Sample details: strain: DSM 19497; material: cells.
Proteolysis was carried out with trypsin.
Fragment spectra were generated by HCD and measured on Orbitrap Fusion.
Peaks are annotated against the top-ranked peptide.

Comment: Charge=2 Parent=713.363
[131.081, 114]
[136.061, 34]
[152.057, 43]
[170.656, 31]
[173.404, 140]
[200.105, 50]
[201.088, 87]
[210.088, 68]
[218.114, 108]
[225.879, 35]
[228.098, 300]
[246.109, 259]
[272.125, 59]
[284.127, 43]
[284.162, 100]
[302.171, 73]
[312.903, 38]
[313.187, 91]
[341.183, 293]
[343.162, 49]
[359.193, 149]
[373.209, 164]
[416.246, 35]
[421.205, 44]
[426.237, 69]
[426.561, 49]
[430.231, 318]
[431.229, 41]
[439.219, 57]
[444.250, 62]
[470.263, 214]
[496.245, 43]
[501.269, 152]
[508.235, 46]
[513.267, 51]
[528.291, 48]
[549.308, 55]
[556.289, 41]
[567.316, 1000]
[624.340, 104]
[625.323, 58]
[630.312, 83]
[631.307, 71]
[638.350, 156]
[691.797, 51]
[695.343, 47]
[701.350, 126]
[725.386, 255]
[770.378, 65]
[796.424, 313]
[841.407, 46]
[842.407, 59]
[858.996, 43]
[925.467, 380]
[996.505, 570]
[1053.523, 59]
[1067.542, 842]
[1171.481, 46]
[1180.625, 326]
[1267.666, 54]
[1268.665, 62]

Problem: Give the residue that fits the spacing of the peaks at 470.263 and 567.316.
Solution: The difference is 97.053, which corresponds to proline (P), residue mass 97.053.

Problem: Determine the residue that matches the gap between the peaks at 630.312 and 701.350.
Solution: They sit 71.038 apart, and that matches alanine (A) (residue mass 71.037).

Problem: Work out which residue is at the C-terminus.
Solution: Lysine, symbol K.

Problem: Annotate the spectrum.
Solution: 373.21 y3, 470.26 y4, 567.32 y5, 638.35 y6, 725.39 y7, 796.42 y8, 925.47 y9, 996.51 y10, 1067.54 y11, 1180.63 y12, 1267.67 y13, 246.11 b2, 359.19 b3, 430.23 b4, 501.27 b5, 630.31 b6, 701.35 b7, 1053.52 b11, 549.31 y5-H2O, 625.32 y13-H2O++, 228.10 b2-H2O, 341.18 b3-H2O, 841.41 b9-H2O, 131.08 a1, 218.11 a2, 201.09 int AE, 272.13 int AAE, 343.16 int AAEA, 1268.67 y13 13C

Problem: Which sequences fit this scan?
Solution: [Carbamidomethyl]-TSIAAEASAPPPEK [0.85]

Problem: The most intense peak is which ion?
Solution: At m/z 567.316 the ion is y5, which denotes the last 5 residues (PPPEK), charge 1+.